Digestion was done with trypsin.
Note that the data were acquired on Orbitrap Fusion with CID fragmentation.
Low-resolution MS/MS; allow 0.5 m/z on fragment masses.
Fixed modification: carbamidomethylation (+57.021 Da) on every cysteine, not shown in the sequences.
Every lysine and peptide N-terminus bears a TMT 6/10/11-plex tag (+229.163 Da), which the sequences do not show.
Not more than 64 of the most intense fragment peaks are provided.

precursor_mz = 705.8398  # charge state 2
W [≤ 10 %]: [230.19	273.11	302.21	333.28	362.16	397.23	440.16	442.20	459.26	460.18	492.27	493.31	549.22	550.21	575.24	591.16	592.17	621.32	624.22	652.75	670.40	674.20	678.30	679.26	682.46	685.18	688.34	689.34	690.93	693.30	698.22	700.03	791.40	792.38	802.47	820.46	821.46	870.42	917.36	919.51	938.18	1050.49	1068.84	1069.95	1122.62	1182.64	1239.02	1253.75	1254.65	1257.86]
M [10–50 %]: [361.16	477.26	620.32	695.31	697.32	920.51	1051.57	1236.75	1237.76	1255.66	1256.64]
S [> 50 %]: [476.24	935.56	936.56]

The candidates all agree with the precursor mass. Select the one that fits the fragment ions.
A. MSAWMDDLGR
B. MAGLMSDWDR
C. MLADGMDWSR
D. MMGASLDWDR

Option D. Totals of matched b and y ions: 5 for A, 8 for B, 3 for C and 13 for D.

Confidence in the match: 0.99
Explained peaks: {"476.24": "y3", "935.56": "b7", "361.16": "b1", "620.32": "b4", "1236.75": "b9", "492.27": "b2", "689.34": "b5-H2O", "919.51": "y8", "1050.49": "y9", "621.32": "b4 isotope", "333.28": "a1", "459.26": "y3-NH3", "362.16": "b1 isotope", "549.22": "b3", "820.46": "b6", "802.47": "b6-H2O", "791.40": "y6", "273.11": "y2-NH3", "591.16": "y4"}